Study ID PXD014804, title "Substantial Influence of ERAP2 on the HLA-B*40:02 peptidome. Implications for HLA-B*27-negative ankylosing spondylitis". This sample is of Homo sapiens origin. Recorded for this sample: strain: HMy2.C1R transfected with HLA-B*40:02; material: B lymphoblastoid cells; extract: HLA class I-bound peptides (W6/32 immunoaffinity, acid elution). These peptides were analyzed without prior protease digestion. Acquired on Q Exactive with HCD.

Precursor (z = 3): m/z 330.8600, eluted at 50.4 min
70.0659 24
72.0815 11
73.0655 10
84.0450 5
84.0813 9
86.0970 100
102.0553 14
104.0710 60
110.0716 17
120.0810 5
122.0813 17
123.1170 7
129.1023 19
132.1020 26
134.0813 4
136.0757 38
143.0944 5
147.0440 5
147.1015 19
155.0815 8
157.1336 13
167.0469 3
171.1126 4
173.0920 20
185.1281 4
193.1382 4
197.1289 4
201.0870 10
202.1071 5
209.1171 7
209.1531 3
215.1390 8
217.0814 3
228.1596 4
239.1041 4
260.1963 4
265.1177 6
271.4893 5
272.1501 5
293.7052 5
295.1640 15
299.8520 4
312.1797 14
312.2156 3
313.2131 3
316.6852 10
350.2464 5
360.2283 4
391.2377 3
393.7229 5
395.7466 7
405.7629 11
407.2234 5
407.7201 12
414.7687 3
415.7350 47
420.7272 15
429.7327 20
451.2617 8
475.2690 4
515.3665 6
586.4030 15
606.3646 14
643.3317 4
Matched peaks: y1 +L = 132.1020 | y2 +K = 260.1963 | y3 +M = 391.2377 | y5 +SK = 606.3646 | y6^2 +L = 360.2283 | y7^2 +A = 395.7466 | b2 +AE = 201.0870 | y8-18^2 = 451.2617 | a2 = 173.0920 | int(SKMK) = 475.2690 | Imm-E-18 = 84.0450 | Imm-K-17 = 84.0813 | Imm-L/I = 86.0970 | Imm-E = 102.0553
ID: AEALSKMKL
Probability correct: 99%
Other possibilities: nothing close
Molecular formula: C43H79N11O13S
Calculated mass: 989.5580 Da
Precursor error: +0.2 ppm
Bond coverage: 6 of 8
Protein match: DNA replication licensing factor MCM5 (MCM5, P33992)
Location: 620-628